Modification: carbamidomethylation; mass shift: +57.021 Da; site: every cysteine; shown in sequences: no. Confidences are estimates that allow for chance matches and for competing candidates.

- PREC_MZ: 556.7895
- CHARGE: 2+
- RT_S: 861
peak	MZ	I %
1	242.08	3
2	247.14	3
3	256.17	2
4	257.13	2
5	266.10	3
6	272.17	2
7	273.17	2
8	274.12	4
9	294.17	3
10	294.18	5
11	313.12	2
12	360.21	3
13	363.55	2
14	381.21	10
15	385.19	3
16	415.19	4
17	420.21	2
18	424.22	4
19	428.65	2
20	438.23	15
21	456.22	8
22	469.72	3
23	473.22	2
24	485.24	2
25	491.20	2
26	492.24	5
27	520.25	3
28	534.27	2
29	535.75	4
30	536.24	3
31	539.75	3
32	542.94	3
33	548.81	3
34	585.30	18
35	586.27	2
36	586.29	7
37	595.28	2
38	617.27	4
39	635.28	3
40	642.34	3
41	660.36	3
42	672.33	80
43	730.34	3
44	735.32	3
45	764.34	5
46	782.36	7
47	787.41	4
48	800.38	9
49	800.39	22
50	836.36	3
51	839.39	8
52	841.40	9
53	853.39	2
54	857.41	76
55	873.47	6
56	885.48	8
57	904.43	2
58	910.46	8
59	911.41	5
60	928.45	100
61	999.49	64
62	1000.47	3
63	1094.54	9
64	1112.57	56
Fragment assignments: 294.18 y2, 381.21 y3, 438.23 y4, 585.30 y5, 672.33 y6, 800.39 y7, 857.41 y8, 928.45 y9, 999.49 y10, 256.17 b3, 420.21 y8-H2O²⁺, 911.41 y9-NH3, 456.22 y9-NH3²⁺, 424.22 b5-NH3, 1112.57 precursor, 257.13 internal AGQ
Leading candidate: IAAGQSFGSFK
Confidence: confident
Modifications: none; Formula: C51H77N13O15; Explained intensity: 72%; Backbone bonds with an ion: 9 of 10; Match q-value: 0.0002; Observed mass: 1111.564 Da; Specificity: one end was not made by the enzyme; Stretches of unproven order: F10-K11

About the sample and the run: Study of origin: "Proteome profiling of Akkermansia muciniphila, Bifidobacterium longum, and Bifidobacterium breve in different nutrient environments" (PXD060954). Sample species: Akkermansia muciniphila ATCC BAA-835. Recorded for this sample: strain: ATCC BAA-835; treatment: monoculture; medium: BHI base medium; material: cell pellet; time: 24 h. The sample was digested using trypsin. Mass spectrometer: timsTOF Pro.